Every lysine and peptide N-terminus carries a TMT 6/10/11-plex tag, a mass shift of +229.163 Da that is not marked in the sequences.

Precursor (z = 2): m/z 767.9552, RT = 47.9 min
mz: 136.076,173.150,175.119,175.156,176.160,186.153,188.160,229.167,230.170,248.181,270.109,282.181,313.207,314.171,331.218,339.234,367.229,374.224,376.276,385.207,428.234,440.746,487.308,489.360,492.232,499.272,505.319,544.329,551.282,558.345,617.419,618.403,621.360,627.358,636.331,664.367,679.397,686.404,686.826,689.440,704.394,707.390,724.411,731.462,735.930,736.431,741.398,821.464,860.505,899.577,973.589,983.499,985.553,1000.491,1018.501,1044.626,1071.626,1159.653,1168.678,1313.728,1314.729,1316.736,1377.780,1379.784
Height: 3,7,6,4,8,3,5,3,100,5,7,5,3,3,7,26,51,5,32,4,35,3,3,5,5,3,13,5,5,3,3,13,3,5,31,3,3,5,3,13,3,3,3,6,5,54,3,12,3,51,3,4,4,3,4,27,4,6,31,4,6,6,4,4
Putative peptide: HPGDPLALEK [high, 99%]
Modified residues: only the fixed ones | Calculated mass: 1533.8921 Da | Mass error: +2.5 ppm | Explained intensity: 55% | Cleavages seen: 7 of 9 | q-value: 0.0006 | Precursor neutral mass: 1533.896 Da | Stretches of unproven order: G3-D4, P5-L6
Annotated peaks:
mz,ion
230.170,whole tag
270.109,int PGD
282.181,int PLA
314.171,int ALE
339.234,a_1
367.229,b_1
376.276,y_1
487.308,y_2-18
505.319,y_2
551.282,int PGDPLA
618.403,y_3
636.331,b_4
689.440,y_4
899.577,y_6
1071.626,y_8
1168.678,y_9
Likely interfering peptide: M(ox)DALENQLK, 2+, precursor 768.43. Ions: y_2 489.360, b_2 492.232, y_3 617.419, y_4 731.462, y_5 860.505, y_6 973.589, y_7 1044.626, y_8 1159.653

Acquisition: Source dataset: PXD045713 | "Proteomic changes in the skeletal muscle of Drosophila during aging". Sample source (organism): Drosophila melanogaster. Protein digestion was performed with trypsin. Data were collected with HCD fragmentation on Orbitrap Fusion.